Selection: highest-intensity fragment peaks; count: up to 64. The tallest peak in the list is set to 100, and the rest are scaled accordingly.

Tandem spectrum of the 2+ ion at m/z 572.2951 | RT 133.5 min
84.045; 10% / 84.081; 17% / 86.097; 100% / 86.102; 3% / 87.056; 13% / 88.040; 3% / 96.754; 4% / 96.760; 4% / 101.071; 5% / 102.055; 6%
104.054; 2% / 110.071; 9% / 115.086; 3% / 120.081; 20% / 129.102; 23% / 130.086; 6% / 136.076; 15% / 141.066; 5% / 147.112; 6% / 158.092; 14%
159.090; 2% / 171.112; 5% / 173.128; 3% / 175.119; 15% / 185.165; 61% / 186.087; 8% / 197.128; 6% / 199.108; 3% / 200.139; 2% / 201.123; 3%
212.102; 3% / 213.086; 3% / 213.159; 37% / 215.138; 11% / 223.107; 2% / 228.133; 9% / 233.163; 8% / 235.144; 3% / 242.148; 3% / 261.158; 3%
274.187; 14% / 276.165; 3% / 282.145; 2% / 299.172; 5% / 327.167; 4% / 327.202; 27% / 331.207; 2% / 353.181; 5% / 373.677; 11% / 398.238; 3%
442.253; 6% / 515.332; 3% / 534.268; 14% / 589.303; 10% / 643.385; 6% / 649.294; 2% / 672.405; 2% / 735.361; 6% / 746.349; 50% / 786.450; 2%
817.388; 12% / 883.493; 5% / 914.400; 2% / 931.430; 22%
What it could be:
1) VLNAPDMEVR | confident, 99%
Modified residues: none; Chemical formula: C48H82N14O16S; Explained intensity: 66%; Bonds covered: 7 of 9; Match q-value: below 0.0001; Protein match: Coatomer subunit beta (TRIADDRAFT_22765, B3RRM9); Location: 329-338; Measured neutral mass: 1142.576 Da; Residues whose order the peaks leave open: V1-L2, M7-E8
Interpreted peaks:
| m/z | ion |
|---|---|
| 84.045 | imm(E-H2O) |
| 86.097 | imm(L/I) |
| 87.056 | imm(N) |
| 88.040 | imm(D) |
| 102.055 | imm(E) |
| 104.054 | imm(M) |
| 158.092 | y1-NH3 |
| 175.119 | y1 |
| 185.165 | a2 |
| 186.087 | int. NA |
| 200.139 | int. LN-CO |
| 213.086 | int. PD |
| 213.159 | b2 |
| 228.133 | int. LN |
| 274.187 | y2 |
| 299.172 | int. LNA |
| 327.202 | b3 |
| 373.677 | y6^2 |
| 398.238 | b4 |
| 534.268 | y4 |
| 649.294 | y5 |
| 746.349 | y6 |
| 817.388 | y7 |
| 914.400 | y8-NH3 |
| 931.430 | y8 |

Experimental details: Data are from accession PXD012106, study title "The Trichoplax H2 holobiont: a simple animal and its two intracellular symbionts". The sample originates from Trichoplax sp. H2. The sample: material: whole animals. The protein sample was treated with trypsin for digestion. Fragment spectra were generated by HCD and measured on Q Exactive.